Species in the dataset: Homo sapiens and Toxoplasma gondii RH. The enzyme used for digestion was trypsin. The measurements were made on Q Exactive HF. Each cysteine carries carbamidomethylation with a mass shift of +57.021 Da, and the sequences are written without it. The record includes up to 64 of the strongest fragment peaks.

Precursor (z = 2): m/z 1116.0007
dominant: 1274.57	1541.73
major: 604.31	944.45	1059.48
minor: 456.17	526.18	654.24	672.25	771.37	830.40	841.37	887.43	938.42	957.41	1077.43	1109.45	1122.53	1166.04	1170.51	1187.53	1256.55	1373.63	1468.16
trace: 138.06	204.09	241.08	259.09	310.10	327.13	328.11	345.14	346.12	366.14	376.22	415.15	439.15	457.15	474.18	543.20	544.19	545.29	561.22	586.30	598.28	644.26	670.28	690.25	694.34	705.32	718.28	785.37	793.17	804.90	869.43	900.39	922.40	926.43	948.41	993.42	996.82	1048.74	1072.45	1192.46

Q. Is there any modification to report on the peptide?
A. Yes, record deamidation on N12.

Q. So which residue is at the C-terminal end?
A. K, lysine.

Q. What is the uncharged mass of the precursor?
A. 2229.987 Da, calculated as (m/z − 1.00728) × 2.

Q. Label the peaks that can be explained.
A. y3 (376.22), y5 (604.31), y7 (830.40), y8 (887.43), y9 (944.45), y10 (1059.48), y11 (1187.53), y12 (1274.57), y13 (1373.63), y15 (1541.73), y15 2+ (771.37), b3 (345.14), b4 (474.18), b5 (561.22), b6 (690.25), b9 (957.41), y5-H2O (586.30), y8-H2O (869.43), y9-H2O (926.43), y11-NH3 (1170.51), y12-H2O (1256.55), b3-H2O (327.13), b3-NH3 (328.11), b4-H2O (456.17), b4-NH3 (457.15), b5-H2O (543.20), b5-NH3 (544.19), b6-H2O (672.25), internal EE-H2O (241.08), internal EE (259.09), internal SEE (346.12), internal PAVSQN[+0.9840] (598.28)

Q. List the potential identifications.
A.
  QSEESEPAVSQN[+0.9840]GGPEPMTQK | 0.99

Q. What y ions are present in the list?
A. y3, y5, y7, y8, y9, y10, y11, y12, y13 and y15.

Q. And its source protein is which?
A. Putative transmembrane protein (BN1205_014440, A0A0F7UMW9, Toxoplasma gondii), residues 83 to 103.

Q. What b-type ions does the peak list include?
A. b3, b4, b5, b6 and b9.

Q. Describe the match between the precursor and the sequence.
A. Error in ppm: +7.7 (calculated m/z 1115.9921).